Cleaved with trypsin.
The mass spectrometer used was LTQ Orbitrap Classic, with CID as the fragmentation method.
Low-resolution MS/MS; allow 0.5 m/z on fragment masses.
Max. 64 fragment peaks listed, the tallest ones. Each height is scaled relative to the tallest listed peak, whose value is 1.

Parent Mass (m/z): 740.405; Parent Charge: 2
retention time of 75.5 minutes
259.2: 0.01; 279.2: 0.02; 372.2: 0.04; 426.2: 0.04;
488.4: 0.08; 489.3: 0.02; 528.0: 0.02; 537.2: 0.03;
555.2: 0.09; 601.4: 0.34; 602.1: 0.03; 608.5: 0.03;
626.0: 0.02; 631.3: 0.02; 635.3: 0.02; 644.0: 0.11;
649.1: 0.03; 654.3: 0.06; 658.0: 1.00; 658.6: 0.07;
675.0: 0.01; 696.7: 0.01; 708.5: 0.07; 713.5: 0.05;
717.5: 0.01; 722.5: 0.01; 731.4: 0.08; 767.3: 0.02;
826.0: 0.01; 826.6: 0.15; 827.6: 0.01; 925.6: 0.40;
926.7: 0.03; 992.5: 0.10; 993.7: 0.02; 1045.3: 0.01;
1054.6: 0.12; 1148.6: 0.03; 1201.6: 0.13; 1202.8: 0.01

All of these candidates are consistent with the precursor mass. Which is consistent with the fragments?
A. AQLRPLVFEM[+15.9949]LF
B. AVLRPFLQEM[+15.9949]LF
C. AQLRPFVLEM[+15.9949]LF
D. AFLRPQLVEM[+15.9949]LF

Best fit: D

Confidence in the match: confident, 99%
Marked peaks: 279.2 [y2], 426.2 [y3], 488.4 [b4], 489.3 [b4 isotope], 537.2 [y4-18], 555.2 [y4], 601.4 [b10^2+], 654.3 [y5], 658.0 [b11^2+], 713.5 [b6], 731.4 [parent-18^2+], 767.3 [y6], 826.6 [b7], 827.6 [b7 isotope], 925.6 [b8], 926.7 [b8 isotope], 992.5 [y8], 993.7 [y8 isotope], 1054.6 [b9], 1148.6 [y9], 1201.6 [b10], 1202.8 [b10 isotope]